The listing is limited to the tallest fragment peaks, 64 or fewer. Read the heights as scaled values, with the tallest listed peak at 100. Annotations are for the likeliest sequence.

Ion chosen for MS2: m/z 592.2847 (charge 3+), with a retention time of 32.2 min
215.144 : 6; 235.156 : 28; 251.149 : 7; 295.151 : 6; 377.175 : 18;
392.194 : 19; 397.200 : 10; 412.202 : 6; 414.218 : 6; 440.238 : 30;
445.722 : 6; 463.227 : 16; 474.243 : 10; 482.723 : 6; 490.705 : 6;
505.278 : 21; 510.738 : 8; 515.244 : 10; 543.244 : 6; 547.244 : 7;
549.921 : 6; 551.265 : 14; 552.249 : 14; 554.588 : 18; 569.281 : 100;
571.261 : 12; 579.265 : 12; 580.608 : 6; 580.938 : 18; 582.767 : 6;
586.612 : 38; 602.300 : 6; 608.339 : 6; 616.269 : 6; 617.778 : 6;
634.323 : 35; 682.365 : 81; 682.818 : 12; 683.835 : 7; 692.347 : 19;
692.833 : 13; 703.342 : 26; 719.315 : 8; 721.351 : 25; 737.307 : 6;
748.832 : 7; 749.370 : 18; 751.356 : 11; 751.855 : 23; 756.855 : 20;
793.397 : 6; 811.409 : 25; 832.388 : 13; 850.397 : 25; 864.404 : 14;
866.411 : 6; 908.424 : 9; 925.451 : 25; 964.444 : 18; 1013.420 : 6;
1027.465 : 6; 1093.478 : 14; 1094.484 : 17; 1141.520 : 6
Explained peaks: none
Plausible peptides: no confident match
Neutral mass: 1773.832 Da

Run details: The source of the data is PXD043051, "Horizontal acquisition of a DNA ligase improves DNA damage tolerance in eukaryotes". The sample material stems from Adineta vaga. Sample details: material: whole animal soluble protein extract. Digestion of the proteins employed trypsin. Data acquired on timsTOF Pro.